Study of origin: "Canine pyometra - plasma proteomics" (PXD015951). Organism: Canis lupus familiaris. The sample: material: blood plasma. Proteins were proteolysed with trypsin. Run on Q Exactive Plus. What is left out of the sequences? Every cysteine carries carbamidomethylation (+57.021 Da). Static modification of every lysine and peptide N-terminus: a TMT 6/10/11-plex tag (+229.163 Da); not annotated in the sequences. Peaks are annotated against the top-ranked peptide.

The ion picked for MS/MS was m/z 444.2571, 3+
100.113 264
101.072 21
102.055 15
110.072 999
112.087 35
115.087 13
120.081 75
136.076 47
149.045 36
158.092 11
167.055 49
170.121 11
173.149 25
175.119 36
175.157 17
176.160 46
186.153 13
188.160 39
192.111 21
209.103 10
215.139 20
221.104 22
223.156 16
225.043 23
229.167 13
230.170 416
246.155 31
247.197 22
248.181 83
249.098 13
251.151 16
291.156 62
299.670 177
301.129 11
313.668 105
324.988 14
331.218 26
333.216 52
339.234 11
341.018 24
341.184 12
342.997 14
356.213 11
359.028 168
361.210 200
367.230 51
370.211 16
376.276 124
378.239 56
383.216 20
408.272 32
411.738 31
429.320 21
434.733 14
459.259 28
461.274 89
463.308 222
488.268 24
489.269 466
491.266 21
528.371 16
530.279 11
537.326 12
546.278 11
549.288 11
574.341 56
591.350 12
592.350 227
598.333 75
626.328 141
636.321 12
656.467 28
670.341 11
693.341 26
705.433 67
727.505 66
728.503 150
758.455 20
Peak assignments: 376.276 = y1 +K, 463.308 = y2 +S, 592.350 = y3 +E, 705.433 = y4 +L, 361.210 = b1 +M, 489.269 = b2 +Q, 626.328 = b3 +H, 313.668 = b3²⁺, 370.211 = b4²⁺ +L, 434.733 = b5²⁺ +E, 574.341 = y3-H2O, 333.216 = a1, 461.274 = a2, 598.333 = a3, 223.156 = internal HL-CO, 251.151 = internal HL, 101.072 = imm(Q), 102.055 = imm(E), 110.072 = imm(H), 230.170 = cleaved tag
Match: MQHLESK
Confidence: 99%
Also possible: none in contention
PTMs: only the fixed ones; Matched intensity: 61%; Measured neutral mass: 1329.749 Da; Order not shown by the fragments: none